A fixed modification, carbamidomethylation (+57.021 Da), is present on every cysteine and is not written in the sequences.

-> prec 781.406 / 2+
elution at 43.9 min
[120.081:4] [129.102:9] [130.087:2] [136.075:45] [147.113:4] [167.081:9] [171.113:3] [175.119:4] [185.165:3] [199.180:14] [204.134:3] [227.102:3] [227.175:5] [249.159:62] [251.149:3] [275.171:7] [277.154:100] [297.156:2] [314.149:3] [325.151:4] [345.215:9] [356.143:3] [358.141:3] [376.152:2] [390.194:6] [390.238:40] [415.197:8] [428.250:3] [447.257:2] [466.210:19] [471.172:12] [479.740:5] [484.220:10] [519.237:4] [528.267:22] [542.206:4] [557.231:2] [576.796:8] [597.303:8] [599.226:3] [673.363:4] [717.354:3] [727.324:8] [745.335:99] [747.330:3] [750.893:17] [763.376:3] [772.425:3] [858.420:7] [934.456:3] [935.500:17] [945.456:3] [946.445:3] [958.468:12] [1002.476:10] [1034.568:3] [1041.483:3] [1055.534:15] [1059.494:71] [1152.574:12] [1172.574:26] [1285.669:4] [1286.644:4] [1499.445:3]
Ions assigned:
- b2, 277.154
- y7, 745.335
- y11, 1059.494
- a2, 249.159
- imm(Y), 136.075
- b3, 390.238
- y12, 1172.574
- int(LI-CO), 199.180
- int(PEED), 471.172
- y10, 1002.476
- y1-H2O, 129.102
- y7-H2O, 727.324
- y3, 275.171
- y8, 858.420
- y4, 390.194
- int(LI), 227.175
- int(PEEDA), 542.206
- y1, 147.113
- y13, 1285.669
- y5, 519.237
- int(IG), 171.113
- int(PEE), 356.143
- y9, 945.456
- y11-H2O, 1041.483
- int(PE), 227.102
- y2, 204.134
- int(PEEDAG), 599.226
- y1-NH3, 130.087
- int(YLIG), 447.257
Top candidate: IYLIGGSIPEEDAGK [99%]
Modified residues: none | Calculated mass: 1560.8035 Da | Share of listed intensity explained: 71% | Source protein: Omega-amidase NIT2 (NIT2, Q9NQR4) | Species: Homo sapiens | Neutral mass: 1560.797 Da

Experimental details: Sample organism: Homo sapiens. Fragmentation type: HCD.